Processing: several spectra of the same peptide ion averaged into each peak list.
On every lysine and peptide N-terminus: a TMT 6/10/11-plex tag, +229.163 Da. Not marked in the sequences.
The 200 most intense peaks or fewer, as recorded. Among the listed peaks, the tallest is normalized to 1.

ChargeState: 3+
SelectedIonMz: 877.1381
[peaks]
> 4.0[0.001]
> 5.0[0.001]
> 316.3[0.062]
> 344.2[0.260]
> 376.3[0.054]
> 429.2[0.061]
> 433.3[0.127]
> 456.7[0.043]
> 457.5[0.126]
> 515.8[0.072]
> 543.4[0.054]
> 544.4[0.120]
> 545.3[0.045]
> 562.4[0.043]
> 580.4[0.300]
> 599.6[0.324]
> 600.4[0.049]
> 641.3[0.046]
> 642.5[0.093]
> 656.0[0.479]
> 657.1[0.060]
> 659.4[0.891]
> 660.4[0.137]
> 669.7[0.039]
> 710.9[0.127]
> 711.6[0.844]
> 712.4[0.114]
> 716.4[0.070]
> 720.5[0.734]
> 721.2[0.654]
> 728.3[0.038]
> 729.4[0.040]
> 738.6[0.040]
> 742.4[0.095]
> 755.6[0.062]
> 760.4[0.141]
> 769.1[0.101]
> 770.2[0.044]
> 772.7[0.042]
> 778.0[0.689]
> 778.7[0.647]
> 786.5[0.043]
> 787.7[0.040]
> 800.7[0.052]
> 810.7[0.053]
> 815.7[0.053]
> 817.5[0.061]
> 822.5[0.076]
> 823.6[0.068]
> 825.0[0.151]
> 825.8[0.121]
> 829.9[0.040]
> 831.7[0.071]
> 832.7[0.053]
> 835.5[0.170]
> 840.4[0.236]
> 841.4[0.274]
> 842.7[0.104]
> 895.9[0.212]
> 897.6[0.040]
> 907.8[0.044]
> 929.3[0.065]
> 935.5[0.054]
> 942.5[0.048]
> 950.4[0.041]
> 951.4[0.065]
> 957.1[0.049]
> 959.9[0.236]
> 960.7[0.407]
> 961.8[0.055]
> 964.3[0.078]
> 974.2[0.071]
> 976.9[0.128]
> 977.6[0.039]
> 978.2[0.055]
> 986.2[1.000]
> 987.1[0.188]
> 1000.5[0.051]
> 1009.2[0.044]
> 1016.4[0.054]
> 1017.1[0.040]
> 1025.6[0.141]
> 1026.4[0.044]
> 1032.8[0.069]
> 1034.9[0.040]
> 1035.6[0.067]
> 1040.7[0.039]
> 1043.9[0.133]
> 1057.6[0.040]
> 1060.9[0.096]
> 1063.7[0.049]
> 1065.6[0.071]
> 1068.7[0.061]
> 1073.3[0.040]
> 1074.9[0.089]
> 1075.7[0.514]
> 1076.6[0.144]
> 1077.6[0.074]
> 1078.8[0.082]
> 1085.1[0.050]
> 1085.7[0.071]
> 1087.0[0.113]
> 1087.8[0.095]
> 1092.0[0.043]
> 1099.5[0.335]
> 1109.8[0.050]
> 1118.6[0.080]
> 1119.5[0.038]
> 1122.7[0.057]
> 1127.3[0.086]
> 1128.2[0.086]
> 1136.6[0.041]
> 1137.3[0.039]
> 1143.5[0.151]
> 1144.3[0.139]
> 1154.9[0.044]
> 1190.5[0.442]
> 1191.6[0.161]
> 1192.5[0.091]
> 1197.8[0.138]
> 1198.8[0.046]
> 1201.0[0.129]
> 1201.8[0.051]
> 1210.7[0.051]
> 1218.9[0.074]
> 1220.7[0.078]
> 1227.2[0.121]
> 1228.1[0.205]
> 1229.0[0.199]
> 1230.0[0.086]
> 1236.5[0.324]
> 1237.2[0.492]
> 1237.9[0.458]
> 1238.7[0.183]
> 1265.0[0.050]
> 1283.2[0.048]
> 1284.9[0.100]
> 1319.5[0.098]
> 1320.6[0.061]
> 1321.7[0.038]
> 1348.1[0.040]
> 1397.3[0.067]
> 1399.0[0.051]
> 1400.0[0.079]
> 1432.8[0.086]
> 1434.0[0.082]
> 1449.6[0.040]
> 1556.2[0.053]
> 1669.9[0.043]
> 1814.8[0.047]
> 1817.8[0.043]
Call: NLSDTVTDDELKEMFGK
Reliability: almost certain
Other possibilities: none
PTMs: only the fixed ones; Bonds covered: 15 of 16; Residues whose order the peaks leave open: V6-T7
Peaks accounted for: 316.3 is a(1), 344.2 is b(1), 376.3 is y(1), 433.3 is y(2), 457.5 is b(2), 544.4 is b(3), 545.3 is b(3) M+1, 562.4 is y(3)-H2O, 580.4 is y(3), 599.6 is y(6)^2, 641.3 is b(4)-H2O, 656.0 is y(7)^2, 659.4 is b(4), 711.6 is y(4), 720.5 is y(8)^2, 742.4 is b(5)-H2O, 760.4 is b(5), 769.1 is y(9)-H2O^2, 778.0 is y(9)^2, 822.5 is y(5)-H2O, 835.5 is y(10)^2, 840.4 is y(5), 841.4 is b(6)-H2O, 895.9 is b(12)^2, 935.5 is y(12)^2, 942.5 is b(7)-H2O, 959.9 is b(13)^2, 986.2 is y(13)^2, 1025.6 is b(14)^2, 1043.9 is y(14)^2, 1057.6 is b(8)-H2O, 1075.7 is b(8), 1076.6 is b(8) M+1, 1087.0 is y(15)^2, 1099.5 is b(15)^2, 1143.5 is y(16)^2, 1190.5 is b(9), 1191.6 is b(9) M+1, 1197.8 is y(6), 1198.8 is y(6) M+1, 1319.5 is b(10), 1320.6 is b(10) M+1, 1432.8 is b(11), 1434.0 is b(11) M+1, 1669.9 is y(10)

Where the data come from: Sample from Zea mays. Tandem mass spectra were obtained by CID. MS2 resolution: low (0.5 m/z tolerance).